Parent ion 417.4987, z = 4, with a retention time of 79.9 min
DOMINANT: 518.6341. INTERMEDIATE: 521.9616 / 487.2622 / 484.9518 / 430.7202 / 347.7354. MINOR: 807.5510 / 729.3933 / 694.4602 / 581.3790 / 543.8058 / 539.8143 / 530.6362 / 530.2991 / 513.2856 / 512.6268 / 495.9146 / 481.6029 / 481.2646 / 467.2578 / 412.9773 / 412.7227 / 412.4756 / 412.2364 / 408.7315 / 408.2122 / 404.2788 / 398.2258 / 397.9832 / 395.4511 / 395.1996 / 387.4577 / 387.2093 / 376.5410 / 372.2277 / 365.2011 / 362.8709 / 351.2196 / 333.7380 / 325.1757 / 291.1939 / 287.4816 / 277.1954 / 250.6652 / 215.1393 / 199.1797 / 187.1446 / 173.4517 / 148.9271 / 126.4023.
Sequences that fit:
* ITRPLLLMNDKPAGK: 99%
PTMs: none | Elemental formula: C74H131N21O20S | Monoisotopic mass: 1665.9600 Da | Precursor mass error: +3.4 ppm | Cleavages seen: 8 of 14 | Protein's organism: Mus musculus | Measured neutral mass: 1665.966 Da
Ions assigned:
| m/z | ion |
|---|---|
| 518.6341 | y14 3+ |
| 487.2622 | y9 2+ |
| 484.9518 | y13 3+ |
| 430.7202 | y8 2+ |
| 347.7354 | b6 2+ |
| 581.3790 | b5 |
| 543.8058 | y10 2+ |
| 694.4602 | b6 |
| 325.1757 | y9 3+ |
| 404.2788 | b7 2+ |
| 372.2277 | y4 |
| 365.2011 | y7 2+ |
| 291.1939 | b5 2+ |
| 362.8709 | y10 3+ |
| 215.1393 | b2 |
| 287.4816 | y8 3+ |
| 807.5510 | b7 |
| 187.1446 | a2 |
| 729.3933 | y7 |
| 250.6652 | y5 2+ |

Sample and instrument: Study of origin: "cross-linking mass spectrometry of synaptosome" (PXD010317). The analysed material came from Mus musculus. Conditions of this sample: run type: fraction series; strain: C57BL/6; material: cerebellum; extract: synaptosome fraction; treatment: DSSO cross-linking; fraction: SCX fraction 19. Enzyme: trypsin. How were the spectra acquired? On LTQ Orbitrap Elite, using CID.